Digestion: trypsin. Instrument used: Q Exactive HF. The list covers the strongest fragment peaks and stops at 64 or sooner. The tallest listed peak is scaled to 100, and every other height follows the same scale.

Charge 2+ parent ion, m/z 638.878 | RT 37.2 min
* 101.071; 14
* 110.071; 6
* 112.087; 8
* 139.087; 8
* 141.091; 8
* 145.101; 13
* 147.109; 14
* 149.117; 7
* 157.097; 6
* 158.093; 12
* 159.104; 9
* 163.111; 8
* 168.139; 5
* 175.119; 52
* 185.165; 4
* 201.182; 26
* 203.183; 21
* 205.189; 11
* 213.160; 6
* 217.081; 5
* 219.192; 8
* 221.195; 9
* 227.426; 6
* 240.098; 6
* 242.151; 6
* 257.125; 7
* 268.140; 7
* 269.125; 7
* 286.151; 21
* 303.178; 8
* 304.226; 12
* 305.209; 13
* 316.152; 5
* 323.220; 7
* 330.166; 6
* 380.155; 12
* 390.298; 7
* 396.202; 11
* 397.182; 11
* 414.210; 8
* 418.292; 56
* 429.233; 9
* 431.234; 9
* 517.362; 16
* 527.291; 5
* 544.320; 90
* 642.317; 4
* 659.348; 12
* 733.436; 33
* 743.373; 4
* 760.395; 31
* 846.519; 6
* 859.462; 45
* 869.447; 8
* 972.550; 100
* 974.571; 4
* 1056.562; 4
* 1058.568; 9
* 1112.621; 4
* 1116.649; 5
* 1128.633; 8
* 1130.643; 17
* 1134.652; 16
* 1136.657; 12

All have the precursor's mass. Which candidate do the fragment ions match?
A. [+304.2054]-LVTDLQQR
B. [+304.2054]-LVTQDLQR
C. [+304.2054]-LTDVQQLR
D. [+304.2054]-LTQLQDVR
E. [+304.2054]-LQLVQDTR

A, peptide [+304.2054]-LVTDLQQR.

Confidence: near certain
Fragment annotation: 175.119 = y1, 303.178 = y2, 431.234 = y3, 544.320 = y4, 659.348 = y5, 760.395 = y6, 859.462 = y7, 418.292 = b1, 517.362 = b2, 733.436 = b4, 846.519 = b5, 974.571 = b6, 158.093 = y1-NH3, 286.151 = y2-NH3, 414.210 = y3-NH3, 527.291 = y4-NH3, 642.317 = y5-NH3, 743.373 = y6-NH3, 390.298 = a1, 217.081 = int TD, 242.151 = int LQ, 257.125 = int QQ, 316.152 = int VTD, 330.166 = int TDL, 429.233 = int VTDL, 101.071 = imm. Q, 112.087 = imm. R-NH3, 305.209 = whole tag